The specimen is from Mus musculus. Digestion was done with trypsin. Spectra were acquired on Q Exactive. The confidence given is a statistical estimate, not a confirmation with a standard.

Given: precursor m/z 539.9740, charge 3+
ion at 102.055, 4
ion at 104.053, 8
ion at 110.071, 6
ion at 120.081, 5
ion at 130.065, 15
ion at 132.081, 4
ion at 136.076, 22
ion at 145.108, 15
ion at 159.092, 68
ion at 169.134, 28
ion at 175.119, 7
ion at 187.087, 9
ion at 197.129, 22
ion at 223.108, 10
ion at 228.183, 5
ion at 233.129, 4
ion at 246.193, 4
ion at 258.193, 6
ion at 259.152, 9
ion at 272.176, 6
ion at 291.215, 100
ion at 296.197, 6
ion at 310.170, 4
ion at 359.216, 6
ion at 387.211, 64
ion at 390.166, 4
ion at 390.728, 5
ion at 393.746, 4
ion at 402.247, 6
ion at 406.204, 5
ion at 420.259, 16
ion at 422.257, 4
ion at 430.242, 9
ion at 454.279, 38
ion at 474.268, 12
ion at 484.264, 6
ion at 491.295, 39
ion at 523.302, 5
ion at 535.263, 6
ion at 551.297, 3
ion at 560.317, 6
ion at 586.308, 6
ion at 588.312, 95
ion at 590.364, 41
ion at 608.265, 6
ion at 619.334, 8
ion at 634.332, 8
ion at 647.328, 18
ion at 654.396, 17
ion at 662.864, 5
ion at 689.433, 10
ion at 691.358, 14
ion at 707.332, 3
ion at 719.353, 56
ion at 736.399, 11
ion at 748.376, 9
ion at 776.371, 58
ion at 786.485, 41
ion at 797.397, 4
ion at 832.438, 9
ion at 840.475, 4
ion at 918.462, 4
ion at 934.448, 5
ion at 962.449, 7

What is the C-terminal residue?
Lysine (K)

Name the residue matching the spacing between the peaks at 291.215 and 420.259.
gap=129.044; residue=glutamate (E); residue mass=129.043

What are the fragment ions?
291.22 [y1 +K(itraq4)]; 420.26 [y2 +E]; 491.30 [y3 +A]; 590.36 [y4 +V]; 689.43 [y5 +V]; 786.49 [y6 +P]; 393.75 [y6++]; 258.19 [b1 +(itraq4)-I]; 474.27 [b3 +SE]; 588.31 [b4 +N]; 719.35 [b5 +M]; 832.44 [b6 +I]; 402.25 [y2-H2O]; 560.32 [a4]; 691.36 [a5]; 169.13 [internal-PV-CO]; 197.13 [internal-PV]; 296.20 [internal-PVV]; 102.06 [Imm-E]; 104.05 [Imm-M]; 145.11 [tag ion]

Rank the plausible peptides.
1. (itraq4)-ISENMIPVVAEK(itraq4), 0.99